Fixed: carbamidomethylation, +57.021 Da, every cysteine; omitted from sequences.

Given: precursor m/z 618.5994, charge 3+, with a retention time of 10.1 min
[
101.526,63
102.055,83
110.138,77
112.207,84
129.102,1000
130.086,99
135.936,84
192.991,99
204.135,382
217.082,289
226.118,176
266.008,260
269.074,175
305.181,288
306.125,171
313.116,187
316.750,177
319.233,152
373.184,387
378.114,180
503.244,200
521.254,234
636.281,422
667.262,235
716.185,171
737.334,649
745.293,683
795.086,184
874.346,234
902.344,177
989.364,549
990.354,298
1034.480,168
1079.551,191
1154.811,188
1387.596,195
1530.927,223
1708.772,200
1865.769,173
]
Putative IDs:
1. SERPCDEDKTDSETGK	confident
Formula: C71H116N22O34S
Monoisotopic mass: 1852.7745 Da
Intensity explained: 59%
Bond coverage: 10 of 15
Observed mass: 1852.776 Da
Order taken from the database: S1-E2, P4-D6, S12-E13, G15-K16
Fragment ions: y2 204.135, y3 305.181, y5 521.254, y6 636.281, y7 737.334, b2 217.082, b3 373.184, b6 745.293, b7 874.346, b8 989.364, b11²⁺ 667.262, y1-H2O 129.102, y1-NH3 130.086, y5-H2O 503.244, immonium E 102.055

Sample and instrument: Sample conditions: run type: standard. Fragmentation | HCD. Sample: chemically synthesised peptides.